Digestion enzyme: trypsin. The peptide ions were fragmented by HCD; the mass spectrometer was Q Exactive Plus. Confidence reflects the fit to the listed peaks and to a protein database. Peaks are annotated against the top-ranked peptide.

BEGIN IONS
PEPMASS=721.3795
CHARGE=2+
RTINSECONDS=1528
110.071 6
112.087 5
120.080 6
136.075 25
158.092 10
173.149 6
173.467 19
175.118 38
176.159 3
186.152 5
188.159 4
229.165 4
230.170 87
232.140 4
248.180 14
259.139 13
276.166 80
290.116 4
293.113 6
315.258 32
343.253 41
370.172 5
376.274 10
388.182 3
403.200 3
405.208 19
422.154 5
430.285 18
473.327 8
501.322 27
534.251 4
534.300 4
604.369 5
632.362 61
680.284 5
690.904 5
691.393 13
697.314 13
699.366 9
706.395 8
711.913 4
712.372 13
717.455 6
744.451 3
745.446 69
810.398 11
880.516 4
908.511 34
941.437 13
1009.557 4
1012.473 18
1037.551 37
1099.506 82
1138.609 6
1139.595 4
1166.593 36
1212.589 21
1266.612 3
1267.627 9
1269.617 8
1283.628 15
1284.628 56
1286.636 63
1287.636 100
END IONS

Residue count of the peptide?
10 residues.

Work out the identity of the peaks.
ion	m/z
immonium R-NH3	112.087
immonium Y	136.075
y1-NH3	158.092
y1	175.118
intact tag	230.170
y2-NH3	259.139
y2	276.166
int SAM	290.116
int YE	293.113
a1	315.258
b1	343.253
y3-NH3	388.182
int SAMI	403.200
y3	405.208
int YEE	422.154
b2	430.285
a3	473.327
b3	501.322
y4	534.251
a4	604.369
b4	632.362
y5-NH3	680.284
y5	697.314
p-H2O(2+)	712.372
a5	717.455
b5	745.446
y6	810.398
a6	880.516
b6	908.511
y7	941.437
a7	1009.557
y8	1012.473
b7	1037.551
y9	1099.506
b8	1166.593

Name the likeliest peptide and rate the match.
(tmt)-ISAMIYEETR
Confidence: 0.99

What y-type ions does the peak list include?
y1, y2, y3, y4, y5, y6, y7, y8 and y9.

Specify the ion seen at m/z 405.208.
The signal at m/z 405.208 is annotated y3: the last 3 residues (ETR), charge 1+.